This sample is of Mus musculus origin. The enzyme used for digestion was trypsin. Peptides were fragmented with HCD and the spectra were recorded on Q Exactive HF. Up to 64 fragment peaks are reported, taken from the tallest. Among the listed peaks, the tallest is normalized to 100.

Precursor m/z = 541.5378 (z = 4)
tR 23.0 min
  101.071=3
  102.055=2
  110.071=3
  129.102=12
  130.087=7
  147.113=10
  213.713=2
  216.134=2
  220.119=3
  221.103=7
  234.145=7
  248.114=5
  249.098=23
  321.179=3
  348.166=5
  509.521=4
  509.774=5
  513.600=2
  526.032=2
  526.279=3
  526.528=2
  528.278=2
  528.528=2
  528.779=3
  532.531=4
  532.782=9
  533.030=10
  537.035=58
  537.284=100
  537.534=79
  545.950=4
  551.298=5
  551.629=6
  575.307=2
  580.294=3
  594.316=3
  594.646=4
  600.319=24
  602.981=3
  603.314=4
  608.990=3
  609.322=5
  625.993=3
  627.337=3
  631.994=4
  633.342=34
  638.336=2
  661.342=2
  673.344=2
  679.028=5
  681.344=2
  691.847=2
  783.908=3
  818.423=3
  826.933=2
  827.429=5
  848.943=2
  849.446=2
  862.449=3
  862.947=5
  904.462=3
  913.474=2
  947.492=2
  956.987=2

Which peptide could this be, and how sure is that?
QHVFLRTTGRQSATSATSSK [firm, 99%]

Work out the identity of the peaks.
101.071: a1+; 110.071: immonium H; 129.102: y1-H2O+; 130.087: y1-NH3+; 147.113: y1+; 216.134: y2-H2O+; 234.145: y2+; 248.114: b2-H2O+; 249.098: b2-NH3+; 321.179: y3+; 348.166: b3-NH3+; 509.521: y19++++; 509.774: y19++++ isotope; 513.600: y15+++; 537.035: prec-H2O++++; 537.284: prec-NH3++++; 537.534: prec-NH3++++ isotope; 551.298: y16+++; 551.629: y16+++ isotope; 580.294: y6+; 600.319: y17+++; 633.342: y18+++; 679.028: y19+++; 681.344: y7+; 691.847: y14++; 783.908: b14-NH3++; 826.933: b15-H2O++; 827.429: b15-NH3++; 862.449: b16-H2O++; 862.947: b16-NH3++; 913.474: b17-NH3++; 956.987: b18-NH3++